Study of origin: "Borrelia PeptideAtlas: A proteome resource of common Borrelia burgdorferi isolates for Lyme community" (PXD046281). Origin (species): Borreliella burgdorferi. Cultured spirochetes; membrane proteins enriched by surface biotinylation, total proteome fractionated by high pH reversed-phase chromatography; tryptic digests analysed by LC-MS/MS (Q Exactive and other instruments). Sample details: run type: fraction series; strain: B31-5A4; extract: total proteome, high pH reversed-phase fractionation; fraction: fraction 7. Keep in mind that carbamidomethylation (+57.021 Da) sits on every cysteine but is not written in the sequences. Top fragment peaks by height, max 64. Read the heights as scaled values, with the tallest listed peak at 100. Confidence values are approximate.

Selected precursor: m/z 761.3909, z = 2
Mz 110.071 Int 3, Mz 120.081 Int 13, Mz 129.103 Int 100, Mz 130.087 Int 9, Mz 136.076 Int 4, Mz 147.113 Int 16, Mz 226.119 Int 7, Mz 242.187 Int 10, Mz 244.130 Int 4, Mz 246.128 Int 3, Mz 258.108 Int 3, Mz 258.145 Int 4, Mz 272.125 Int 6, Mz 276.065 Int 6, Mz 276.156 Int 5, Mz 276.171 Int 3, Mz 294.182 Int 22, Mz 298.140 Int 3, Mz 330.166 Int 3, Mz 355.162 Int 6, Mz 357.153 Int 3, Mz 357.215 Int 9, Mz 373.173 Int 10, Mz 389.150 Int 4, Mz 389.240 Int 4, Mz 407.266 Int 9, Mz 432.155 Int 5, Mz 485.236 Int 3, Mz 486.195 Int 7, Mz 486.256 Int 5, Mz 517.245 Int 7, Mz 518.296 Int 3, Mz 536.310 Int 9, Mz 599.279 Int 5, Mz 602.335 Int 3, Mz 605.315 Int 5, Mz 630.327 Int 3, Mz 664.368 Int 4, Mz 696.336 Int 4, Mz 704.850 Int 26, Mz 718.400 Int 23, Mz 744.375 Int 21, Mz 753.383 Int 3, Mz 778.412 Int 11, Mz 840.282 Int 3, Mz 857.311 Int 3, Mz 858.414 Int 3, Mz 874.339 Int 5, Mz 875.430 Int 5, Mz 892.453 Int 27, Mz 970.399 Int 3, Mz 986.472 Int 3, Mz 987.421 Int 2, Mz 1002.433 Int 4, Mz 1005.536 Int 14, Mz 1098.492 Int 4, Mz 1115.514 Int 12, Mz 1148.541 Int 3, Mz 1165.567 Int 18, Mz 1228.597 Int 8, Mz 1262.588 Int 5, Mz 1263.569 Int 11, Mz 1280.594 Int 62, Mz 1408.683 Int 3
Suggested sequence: IKDCINNQELFK
Confidence: 0.99
Modifications: only the fixed ones; Elemental formula: C66H108N18O21S; Mass error: +1.0 ppm; Cleavages seen: 11 of 11; Observed mass: 1520.767 Da
Assigned peaks:
147.113: y1
294.182: y2
407.266: y3
536.310: y4
664.368: y5
778.412: y6
892.453: y7
1005.536: y8
1165.567: y9
1280.594: y10
1408.683: y11
704.850: y11²⁺
242.187: b2
357.215: b3
517.245: b4
630.327: b5
744.375: b6
858.414: b7
986.472: b8
1115.514: b9
1228.597: b10
129.103: y1-H2O
130.087: y1-NH3
276.171: y2-H2O
518.296: y4-H2O
875.430: y7-NH3
1148.541: y9-NH3
1262.588: y10-H2O
1263.569: y10-NH3
696.336: y11-NH3²⁺
1098.492: b9-NH3
602.335: a5
244.130: int(KD)
258.108: int(QE)
276.065: int(DC)
357.153: int(NNQ)
389.150: int(DCI)
485.236: int(NQEL)
486.195: int(NNQE)
120.081: imm F